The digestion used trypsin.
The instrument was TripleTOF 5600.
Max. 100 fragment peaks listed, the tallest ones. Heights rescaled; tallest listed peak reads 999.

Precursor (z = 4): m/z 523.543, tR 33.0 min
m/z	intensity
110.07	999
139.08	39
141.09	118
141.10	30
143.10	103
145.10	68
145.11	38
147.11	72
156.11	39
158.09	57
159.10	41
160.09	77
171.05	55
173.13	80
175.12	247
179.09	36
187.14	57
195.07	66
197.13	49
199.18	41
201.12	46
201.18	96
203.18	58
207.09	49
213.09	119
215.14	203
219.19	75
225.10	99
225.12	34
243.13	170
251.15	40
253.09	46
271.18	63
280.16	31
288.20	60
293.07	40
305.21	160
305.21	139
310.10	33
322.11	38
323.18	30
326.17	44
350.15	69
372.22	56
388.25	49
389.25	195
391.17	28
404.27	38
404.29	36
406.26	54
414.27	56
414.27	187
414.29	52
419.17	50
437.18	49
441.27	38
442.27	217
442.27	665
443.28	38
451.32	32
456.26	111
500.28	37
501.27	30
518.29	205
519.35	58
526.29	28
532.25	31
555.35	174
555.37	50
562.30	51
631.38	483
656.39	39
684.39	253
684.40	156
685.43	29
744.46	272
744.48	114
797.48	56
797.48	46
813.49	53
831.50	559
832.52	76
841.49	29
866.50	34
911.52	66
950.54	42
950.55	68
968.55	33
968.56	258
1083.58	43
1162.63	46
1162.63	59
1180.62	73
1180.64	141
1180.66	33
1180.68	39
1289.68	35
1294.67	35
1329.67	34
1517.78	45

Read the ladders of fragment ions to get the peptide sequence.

A precursor at m/z 523.543 with charge 4+ means a neutral mass of 2090.143 Da.

In the y series, reading runs from the C-terminus and begins at water plus a proton (19.018):
y1 175.12: +156.10 = R
y2 288.20: +113.08 = L/I
y3 389.25: +101.05 = T
y4 518.29: +129.04 = E
y5 631.38: +113.09 = L/I
y6 744.46: +113.08 = L/I
y7 831.50: +87.04 = S
y8 968.56: +137.06 = H
y9 1083.58: +115.02 = D
y10 1180.64: +97.06 = P
y11 1294.67: +114.03 = N
Interval from the last y ion to the full peptide (MH+): 796.48 = residues left unassigned

b series, read from the N-terminus, starting from a proton (1.007):
b1 442.27: +441.26 = H with the terminal +304.21
b2 555.35: +113.08 = L/I
b3 684.40: +129.05 = E
b4 797.48: +113.08 = L/I
b5 911.52: +114.04 = N

It matches [iTRAQ8plex]-HLEINPDHSIIETLR, which is 2090.143 Da by calculation. The mass differences alone cannot distinguish L from I.

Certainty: 99%
Explained peaks: 110.07 immonium H | 158.09 y(1)-NH3 | 175.12 y(1) | 187.14 internal TL-CO | 197.13 internal TL-H2O | 201.12 internal SI | 207.09 internal HS-H2O | 213.09 internal PD | 215.14 internal TL | 225.10 internal HS | 225.12 internal LE-H2O | 243.13 internal LE | 253.09 internal DH | 271.18 y(2)-NH3 | 288.20 y(2) | 305.21 whole tag | 350.15 internal PDH | 372.22 y(3)-NH3 | 389.25 y(3) | 414.27 a(1) | 437.18 internal PDHS | 442.27 b(1) | 456.26 b(5)(2+) | 500.28 y(4)-H2O | 501.27 y(4)-NH3 | 518.29 y(4) | 555.35 b(2) | 562.30 b(7)(2+) | 631.38 y(5) | 656.39 a(3) | 684.40 b(3) | 744.46 y(6) | 797.48 b(4) | 813.49 y(7)-H2O | 831.50 y(7) | 911.52 b(5) | 950.54 y(8)-H2O | 968.56 y(8) | 1083.58 y(9) | 1162.63 y(10)-H2O | 1180.64 y(10) | 1294.67 y(11) | 1329.67 b(9)-H2O